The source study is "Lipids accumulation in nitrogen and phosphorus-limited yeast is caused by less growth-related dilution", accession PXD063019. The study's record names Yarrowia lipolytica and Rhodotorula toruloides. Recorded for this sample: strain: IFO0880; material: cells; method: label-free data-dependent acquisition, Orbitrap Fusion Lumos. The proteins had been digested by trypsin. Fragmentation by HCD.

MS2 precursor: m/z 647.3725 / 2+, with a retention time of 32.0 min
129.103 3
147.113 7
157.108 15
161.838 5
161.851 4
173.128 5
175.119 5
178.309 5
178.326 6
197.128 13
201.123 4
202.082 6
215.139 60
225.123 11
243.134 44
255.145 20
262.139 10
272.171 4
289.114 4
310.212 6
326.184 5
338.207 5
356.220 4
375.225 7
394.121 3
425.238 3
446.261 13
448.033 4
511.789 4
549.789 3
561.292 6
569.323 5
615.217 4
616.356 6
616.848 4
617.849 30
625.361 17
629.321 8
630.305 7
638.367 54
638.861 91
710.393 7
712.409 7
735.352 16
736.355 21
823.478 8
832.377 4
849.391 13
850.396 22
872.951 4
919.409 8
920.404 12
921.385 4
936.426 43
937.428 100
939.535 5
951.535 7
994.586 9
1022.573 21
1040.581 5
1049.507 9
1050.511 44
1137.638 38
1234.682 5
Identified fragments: 175.119: y1, 272.171: y2, 712.409: y7, 939.535: y10, 1040.581: y11, 1137.638: y12, 569.323: y12++, 710.393: b8, 823.478: b9, 951.535: b10, 1022.573: b11, 511.789: b11++, 157.108: y1-H2O, 255.145: y2-NH3, 326.184: y3-NH3, 638.367: prec-H2O++, 638.861: prec-NH3++
Proposed sequence: RPTAGVGAIQAPR (high, 99%)
PTMs: none
Chemical formula: C55H96N20O16
Precursor error: -0.7 ppm
Intensity explained: 32%
Bond coverage: 9 of 12
Precursor neutral mass: 1292.730 Da
Residues the ladder does not order: A4-V6, G7-A8